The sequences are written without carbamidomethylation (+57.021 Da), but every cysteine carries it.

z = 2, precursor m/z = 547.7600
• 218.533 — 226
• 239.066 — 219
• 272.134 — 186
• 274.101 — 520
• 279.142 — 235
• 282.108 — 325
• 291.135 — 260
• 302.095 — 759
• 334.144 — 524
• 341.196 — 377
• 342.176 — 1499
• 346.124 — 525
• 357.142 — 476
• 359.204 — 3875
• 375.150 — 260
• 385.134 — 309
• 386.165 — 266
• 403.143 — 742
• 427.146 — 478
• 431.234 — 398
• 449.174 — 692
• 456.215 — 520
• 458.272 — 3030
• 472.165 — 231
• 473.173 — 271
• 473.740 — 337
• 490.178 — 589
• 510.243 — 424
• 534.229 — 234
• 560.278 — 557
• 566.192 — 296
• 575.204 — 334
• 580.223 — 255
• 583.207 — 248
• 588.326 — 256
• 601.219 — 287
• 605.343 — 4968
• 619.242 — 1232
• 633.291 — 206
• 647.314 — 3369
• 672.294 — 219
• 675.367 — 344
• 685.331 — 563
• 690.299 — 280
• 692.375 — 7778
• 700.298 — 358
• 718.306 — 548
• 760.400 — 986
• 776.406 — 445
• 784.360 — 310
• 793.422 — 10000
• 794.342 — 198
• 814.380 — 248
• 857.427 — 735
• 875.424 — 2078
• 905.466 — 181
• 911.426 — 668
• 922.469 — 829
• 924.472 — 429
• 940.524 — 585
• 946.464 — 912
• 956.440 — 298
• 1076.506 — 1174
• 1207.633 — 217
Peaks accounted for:
ion	m/z
y3	359.20
y4	458.27
y5	605.34
y6	692.38
y7	793.42
y8	922.47
b3	302.10
b4	403.14
b5	490.18
y3-H2O	341.20
y3-NH3	342.18
y7-NH3	776.41
y9-H2O++	510.24
b4-H2O	385.13
b5-H2O	472.17
b6-H2O	619.24
b7-H2O	718.31
a3	274.10
a4	375.15
int(N[Deamidated]ET)	346.12
Proposed peptide: GN[Deamidated]ETSFVPSR, confident, 98%
Modifications: deamidation on N2; Elemental formula: C46H71N13O18; Precursor mass error: +1.3 ppm; Explained intensity: 64%; Source protein: Myosin-11 (MYH11, P35749); Location: 1931-1940; Organism: Homo sapiens

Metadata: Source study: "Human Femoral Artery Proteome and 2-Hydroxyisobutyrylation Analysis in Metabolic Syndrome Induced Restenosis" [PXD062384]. The sample is from Homo sapiens. Protease used: trypsin. Run on timsTOF Pro. Fragments with a clear isotope pattern were recalculated as singly charged ions.